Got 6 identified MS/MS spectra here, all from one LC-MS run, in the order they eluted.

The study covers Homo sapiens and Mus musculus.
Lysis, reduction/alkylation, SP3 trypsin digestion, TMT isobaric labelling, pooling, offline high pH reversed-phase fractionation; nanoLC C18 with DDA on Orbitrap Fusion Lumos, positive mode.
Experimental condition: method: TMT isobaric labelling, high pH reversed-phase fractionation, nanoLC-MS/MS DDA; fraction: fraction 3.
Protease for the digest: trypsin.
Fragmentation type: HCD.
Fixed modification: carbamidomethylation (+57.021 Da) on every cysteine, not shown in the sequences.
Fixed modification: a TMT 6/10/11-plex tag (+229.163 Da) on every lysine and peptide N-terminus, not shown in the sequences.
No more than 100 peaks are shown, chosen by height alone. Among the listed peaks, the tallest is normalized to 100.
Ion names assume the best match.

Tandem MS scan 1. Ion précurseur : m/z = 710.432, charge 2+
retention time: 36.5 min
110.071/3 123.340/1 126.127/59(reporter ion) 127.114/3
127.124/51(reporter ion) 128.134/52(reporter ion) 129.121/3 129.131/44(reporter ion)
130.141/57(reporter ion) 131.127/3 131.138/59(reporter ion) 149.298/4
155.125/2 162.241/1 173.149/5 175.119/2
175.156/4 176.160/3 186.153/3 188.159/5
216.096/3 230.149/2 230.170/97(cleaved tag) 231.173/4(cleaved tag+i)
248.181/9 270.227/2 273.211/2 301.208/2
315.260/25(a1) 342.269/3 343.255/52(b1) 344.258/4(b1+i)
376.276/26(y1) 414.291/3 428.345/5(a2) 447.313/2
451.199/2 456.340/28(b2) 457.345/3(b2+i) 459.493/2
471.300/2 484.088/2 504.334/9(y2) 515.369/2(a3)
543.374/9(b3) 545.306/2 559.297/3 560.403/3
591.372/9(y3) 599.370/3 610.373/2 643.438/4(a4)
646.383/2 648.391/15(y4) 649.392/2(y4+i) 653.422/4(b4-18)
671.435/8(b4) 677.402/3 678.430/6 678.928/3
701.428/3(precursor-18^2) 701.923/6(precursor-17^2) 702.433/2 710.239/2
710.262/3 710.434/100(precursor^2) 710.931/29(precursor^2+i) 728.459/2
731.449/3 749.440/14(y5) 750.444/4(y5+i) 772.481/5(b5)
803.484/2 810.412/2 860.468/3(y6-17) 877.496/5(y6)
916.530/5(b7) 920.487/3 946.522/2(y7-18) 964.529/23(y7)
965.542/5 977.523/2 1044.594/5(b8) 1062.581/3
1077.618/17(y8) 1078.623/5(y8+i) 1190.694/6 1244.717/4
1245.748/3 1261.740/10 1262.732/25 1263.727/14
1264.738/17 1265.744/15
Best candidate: LISQTGSQK
How sure: confident

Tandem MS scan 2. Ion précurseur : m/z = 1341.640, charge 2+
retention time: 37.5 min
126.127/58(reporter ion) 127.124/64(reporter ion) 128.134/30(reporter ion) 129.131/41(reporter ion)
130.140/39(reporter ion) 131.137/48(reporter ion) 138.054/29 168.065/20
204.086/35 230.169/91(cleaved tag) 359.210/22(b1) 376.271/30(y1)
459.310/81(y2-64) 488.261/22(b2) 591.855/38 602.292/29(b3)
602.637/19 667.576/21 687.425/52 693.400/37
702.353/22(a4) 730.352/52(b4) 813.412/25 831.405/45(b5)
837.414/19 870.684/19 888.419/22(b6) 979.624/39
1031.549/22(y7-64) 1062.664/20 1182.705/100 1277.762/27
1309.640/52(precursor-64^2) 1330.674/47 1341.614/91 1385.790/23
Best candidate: EENQTGPTTTPSDTQDLDM[+15.9949]K
How sure: fairly confident

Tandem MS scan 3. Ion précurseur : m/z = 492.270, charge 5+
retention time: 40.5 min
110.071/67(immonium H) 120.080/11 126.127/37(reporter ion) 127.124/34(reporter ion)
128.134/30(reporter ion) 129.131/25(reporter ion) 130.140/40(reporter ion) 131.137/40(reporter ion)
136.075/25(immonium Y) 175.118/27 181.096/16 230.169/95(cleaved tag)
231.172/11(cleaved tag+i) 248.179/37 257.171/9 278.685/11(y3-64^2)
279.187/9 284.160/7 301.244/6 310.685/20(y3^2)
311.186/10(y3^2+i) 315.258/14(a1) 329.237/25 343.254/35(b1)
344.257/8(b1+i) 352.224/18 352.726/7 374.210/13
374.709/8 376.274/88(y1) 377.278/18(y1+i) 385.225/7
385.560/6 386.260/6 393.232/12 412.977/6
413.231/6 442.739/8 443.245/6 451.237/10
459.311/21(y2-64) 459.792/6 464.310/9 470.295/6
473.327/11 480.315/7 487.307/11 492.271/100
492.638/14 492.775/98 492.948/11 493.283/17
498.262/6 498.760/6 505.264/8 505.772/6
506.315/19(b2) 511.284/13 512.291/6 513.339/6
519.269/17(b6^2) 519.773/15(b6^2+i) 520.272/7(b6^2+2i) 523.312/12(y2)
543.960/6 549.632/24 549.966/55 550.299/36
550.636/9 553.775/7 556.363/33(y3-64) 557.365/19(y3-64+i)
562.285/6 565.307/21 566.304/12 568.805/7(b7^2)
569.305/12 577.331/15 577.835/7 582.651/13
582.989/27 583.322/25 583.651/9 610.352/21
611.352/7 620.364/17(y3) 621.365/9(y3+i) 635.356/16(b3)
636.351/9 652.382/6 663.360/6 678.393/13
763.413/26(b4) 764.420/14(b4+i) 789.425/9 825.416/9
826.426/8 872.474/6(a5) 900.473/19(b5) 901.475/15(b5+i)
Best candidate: LYEQHHVVQDM[+15.9949]LVPM[+15.9949]K
How sure: fairly confident

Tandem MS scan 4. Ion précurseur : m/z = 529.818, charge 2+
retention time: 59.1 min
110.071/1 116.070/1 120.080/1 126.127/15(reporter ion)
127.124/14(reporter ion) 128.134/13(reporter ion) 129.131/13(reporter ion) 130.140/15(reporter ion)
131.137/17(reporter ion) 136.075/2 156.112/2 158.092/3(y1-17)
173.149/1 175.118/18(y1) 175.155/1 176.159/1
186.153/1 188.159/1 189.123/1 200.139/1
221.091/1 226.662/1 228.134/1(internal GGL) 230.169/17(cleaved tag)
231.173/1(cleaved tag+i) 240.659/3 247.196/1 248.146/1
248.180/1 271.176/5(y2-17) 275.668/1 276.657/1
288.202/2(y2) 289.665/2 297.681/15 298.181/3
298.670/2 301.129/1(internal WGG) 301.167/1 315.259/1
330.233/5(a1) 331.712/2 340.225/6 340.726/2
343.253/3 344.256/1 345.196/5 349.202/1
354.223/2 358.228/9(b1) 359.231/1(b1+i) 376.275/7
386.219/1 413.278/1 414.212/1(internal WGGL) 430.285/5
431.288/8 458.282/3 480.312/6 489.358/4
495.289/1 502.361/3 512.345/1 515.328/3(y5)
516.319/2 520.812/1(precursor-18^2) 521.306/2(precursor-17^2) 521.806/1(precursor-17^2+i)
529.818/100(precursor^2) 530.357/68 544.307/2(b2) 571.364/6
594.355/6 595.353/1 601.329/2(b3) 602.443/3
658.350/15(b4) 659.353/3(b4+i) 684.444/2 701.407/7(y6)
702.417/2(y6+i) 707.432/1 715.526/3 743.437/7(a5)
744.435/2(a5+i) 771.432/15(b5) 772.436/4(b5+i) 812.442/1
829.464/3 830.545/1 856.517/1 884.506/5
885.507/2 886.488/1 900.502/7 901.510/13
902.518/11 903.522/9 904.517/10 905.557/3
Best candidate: QWGGLLR
How sure: confident

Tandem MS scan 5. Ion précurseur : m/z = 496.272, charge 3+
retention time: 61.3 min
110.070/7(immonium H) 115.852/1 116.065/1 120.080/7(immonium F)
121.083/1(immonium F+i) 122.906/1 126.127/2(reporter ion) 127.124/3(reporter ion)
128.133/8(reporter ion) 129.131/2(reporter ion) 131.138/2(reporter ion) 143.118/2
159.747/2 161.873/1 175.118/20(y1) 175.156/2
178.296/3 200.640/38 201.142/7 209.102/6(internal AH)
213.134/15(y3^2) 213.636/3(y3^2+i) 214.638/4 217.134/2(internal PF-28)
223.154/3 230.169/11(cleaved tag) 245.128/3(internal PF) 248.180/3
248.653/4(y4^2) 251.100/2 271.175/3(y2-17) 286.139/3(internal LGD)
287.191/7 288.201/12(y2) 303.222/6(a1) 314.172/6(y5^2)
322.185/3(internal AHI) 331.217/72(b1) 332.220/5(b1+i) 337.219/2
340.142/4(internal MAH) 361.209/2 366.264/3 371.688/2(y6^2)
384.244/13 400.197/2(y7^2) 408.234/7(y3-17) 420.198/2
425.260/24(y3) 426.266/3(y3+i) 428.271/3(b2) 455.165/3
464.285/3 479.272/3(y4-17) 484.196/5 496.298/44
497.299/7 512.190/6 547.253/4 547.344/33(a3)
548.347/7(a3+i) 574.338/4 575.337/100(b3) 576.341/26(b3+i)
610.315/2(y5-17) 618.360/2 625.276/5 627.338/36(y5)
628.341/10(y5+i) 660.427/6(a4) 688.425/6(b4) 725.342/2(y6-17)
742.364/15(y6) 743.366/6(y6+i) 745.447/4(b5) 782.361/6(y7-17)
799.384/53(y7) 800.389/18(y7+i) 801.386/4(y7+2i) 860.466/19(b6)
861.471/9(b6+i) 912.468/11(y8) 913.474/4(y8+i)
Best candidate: TPFLGDMAHIR
How sure: confident

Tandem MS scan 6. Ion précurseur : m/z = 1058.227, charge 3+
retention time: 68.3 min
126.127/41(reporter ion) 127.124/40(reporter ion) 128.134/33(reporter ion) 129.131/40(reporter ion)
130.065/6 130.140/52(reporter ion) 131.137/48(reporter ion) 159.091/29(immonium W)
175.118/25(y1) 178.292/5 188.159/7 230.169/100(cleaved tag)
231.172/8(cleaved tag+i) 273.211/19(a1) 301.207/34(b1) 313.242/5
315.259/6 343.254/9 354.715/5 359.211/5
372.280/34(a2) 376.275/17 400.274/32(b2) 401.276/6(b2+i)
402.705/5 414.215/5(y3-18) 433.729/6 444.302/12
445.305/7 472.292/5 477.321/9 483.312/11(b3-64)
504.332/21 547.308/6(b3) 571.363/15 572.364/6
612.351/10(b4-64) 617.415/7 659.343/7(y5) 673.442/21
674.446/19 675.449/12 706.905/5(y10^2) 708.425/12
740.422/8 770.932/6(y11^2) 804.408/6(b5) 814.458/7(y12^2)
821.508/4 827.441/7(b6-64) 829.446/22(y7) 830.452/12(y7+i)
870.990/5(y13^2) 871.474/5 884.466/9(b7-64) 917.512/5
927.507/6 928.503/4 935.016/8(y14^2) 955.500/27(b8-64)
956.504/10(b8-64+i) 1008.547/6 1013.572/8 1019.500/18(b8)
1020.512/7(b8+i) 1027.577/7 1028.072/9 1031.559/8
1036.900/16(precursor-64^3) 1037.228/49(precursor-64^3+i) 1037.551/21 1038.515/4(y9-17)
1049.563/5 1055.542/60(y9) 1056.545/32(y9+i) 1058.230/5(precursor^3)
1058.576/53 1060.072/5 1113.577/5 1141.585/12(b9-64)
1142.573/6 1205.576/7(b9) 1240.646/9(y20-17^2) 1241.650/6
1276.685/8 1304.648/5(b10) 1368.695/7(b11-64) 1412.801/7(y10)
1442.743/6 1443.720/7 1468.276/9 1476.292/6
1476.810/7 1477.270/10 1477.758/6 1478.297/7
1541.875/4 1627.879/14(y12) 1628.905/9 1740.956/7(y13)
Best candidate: AVM[+15.9949]EQSGAWVQLSQKPEGINLQER
How sure: fairly confident